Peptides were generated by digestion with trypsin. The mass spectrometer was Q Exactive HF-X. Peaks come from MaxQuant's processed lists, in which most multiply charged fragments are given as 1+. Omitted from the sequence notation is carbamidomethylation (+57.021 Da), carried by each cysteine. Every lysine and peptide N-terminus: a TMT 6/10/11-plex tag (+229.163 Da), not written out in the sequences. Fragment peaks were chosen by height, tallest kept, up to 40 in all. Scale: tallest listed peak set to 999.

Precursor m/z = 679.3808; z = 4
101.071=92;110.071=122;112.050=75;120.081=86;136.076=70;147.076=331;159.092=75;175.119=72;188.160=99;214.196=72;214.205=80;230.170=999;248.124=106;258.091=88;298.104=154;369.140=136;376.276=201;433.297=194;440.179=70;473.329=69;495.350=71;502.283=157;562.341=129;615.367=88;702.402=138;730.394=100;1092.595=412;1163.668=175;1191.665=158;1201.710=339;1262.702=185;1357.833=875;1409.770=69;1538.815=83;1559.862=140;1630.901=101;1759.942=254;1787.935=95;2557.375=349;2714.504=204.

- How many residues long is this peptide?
  The peptide is 15 residues long.

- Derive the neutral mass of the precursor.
  The neutral mass is 2713.494 Da, from (m/z − 1.00728) × 4.

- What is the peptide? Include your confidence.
  MMKENVAFEQEKEGK
Estimated probability: 99%

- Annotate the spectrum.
  101.071 = Imm-Q, 120.081 = Imm-F, 230.170 = cleaved tag, 376.276 = y1, 433.297 = y2, 562.341 = y3, 615.367 = QEK internal, 1092.595 = b5, 1163.668 = a6, 1191.665 = b6, 1262.702 = b7, 1409.770 = b8, 1538.815 = b9, 2714.504 = precursor